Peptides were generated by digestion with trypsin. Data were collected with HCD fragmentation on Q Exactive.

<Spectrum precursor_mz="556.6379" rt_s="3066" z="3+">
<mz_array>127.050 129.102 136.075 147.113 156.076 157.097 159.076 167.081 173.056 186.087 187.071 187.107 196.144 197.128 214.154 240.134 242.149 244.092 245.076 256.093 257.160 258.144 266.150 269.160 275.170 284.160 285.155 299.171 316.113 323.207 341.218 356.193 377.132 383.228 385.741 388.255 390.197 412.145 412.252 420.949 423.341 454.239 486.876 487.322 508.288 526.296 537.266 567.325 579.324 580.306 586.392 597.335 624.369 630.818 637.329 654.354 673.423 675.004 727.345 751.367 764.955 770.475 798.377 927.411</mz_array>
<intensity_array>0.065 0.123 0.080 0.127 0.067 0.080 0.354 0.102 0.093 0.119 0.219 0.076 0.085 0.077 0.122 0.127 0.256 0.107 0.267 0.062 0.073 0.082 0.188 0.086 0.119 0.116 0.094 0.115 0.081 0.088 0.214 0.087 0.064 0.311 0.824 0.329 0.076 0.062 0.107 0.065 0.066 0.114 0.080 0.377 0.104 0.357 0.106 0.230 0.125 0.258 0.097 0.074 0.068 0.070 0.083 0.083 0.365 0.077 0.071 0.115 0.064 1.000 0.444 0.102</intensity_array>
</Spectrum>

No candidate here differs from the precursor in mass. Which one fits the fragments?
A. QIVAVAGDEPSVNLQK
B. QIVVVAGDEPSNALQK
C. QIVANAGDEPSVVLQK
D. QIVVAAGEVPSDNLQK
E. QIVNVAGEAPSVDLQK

Pick C, QIVANAGDEPSVVLQK.

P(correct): 99%
Peaks accounted for: 147.113 (y1), 275.170 (y2), 388.255 (y3), 487.322 (y4), 586.392 (y5), 673.423 (y6), 770.475 (y7), 385.741 (y7++), 242.149 (b2), 341.218 (b3), 412.252 (b4), 526.296 (b5), 597.335 (b6), 654.354 (b7), 129.102 (y1-H2O), 257.160 (y2-H2O), 258.144 (y2-NH3), 323.207 (b3-H2O), 508.288 (b5-H2O), 579.324 (b6-H2O), 580.306 (b6-NH3), 637.329 (b7-NH3), 751.367 (b8-H2O), 214.154 (a2), 173.056 (internal GD), 186.087 (internal AN), 187.107 (internal SV), 244.092 (internal AGD), 245.076 (internal DE), 266.150 (internal PSV-H2O), 284.160 (internal PSV), 285.155 (internal VAN), 356.193 (internal VANA), 383.228 (internal PSVV), 624.369 (internal PSVVLQ)